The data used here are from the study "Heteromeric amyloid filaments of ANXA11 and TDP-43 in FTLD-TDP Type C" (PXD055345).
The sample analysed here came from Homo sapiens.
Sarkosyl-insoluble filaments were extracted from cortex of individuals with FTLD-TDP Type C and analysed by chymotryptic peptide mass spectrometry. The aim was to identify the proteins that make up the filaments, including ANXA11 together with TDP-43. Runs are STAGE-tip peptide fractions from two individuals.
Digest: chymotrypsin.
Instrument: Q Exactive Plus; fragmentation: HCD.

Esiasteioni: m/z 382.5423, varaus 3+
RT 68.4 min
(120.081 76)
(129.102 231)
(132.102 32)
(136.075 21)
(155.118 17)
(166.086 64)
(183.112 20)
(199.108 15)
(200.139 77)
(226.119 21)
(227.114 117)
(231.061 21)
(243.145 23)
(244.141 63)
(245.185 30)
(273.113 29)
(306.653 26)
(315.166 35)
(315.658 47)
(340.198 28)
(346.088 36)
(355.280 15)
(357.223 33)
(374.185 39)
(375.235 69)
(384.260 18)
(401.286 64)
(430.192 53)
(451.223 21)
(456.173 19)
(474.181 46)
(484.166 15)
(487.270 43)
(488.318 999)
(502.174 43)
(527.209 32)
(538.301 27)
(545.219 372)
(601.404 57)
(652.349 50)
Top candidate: AKDDDISRLL - confident
Theoretical neutral mass: 1144.6088 Da | Precursor error: -3.3 ppm | Share of listed intensity explained: 67% | Bonds covered: 8 of 9 | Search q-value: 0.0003 | Protein match: Exocyst complex component 4 (EXOC4, Q96A65) | Residues: 640-649 | Neutral mass: 1144.605 Da | Residues the ladder does not order: A1-K2
Peak identities: 132.102 = y1, 183.112 = b2-NH3, 200.139 = b2, 231.061 = DD internal, 244.141 = SR internal, 245.185 = y2, 273.113 = b5++, 315.166 = b3, 346.088 = DDD internal, 357.223 = ISR internal, 384.260 = y3-NH3, 401.286 = y3, 430.192 = b4, 451.223 = b8++, 474.181 = KDDD internal, 488.318 = y4, 527.209 = b5-H2O, 545.219 = b5, 601.404 = y5